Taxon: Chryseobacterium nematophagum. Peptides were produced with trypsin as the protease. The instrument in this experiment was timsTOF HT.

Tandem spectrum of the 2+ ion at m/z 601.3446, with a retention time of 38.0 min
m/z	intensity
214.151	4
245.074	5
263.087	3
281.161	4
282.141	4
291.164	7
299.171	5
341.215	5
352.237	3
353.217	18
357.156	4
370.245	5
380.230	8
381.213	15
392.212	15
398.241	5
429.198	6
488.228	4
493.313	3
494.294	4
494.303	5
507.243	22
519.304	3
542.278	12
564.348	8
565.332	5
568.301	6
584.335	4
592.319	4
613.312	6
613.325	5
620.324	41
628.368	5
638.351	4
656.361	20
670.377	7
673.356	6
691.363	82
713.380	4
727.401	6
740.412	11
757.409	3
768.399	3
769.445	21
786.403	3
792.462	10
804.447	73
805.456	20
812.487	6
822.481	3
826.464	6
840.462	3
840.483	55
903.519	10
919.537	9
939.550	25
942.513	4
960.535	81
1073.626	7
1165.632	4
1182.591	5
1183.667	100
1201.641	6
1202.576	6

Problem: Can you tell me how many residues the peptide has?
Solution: Its length is 12 residues.

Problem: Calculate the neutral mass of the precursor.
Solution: Applying (m/z − 1.00728) × 2 yields 1200.675 Da.

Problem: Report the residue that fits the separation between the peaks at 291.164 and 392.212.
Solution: The residue matching the gap of 101.048 is threonine (T), residue mass 101.048.

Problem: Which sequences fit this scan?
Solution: QIGVIALDTSGK (firm, 99%)

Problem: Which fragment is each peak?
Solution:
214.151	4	a2
245.074	5	none
263.087	3	none
281.161	4	b3-H2O
282.141	4	b3-NH3
291.164	7	y3
299.171	5	b3
341.215	5	none
352.237	3	none
353.217	18	none
357.156	4	none
370.245	5	a4
380.230	8	b4-H2O
381.213	15	b4-NH3
392.212	15	y4
398.241	5	b4
429.198	6	none
488.228	4	none
493.313	3	b5-H2O
494.294	4	b5-NH3
494.303	5	none
507.243	22	y5
519.304	3	none
542.278	12	none
564.348	8	b6-H2O
565.332	5	b6-NH3
568.301	6	none
584.335	4	none
592.319	4	none
613.312	6	none
613.325	5	none
620.324	41	y6
628.368	5	none
638.351	4	none
656.361	20	none
670.377	7	none
673.356	6	y7-H2O
691.363	82	y7
713.380	4	none
727.401	6	none
740.412	11	none
757.409	3	none
768.399	3	none
769.445	21	none
786.403	3	none
792.462	10	b8-H2O
804.447	73	y8
805.456	20	y8 M+1
812.487	6	none
822.481	3	none
826.464	6	none
840.462	3	none
840.483	55	none
903.519	10	y9
919.537	9	none
939.550	25	none
942.513	4	y10-H2O
960.535	81	y10
1073.626	7	y11
1165.632	4	none
1182.591	5	none
1183.667	100	none
1201.641	6	none
1202.576	6	none

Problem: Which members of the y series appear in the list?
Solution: y3, y4, y5, y6, y7, y8, y9, y10 and y11.

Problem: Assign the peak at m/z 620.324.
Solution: The peak at m/z 620.324 is y6: the last 6 residues (LDTSGK), charge 1+.

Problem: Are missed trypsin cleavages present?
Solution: There are none.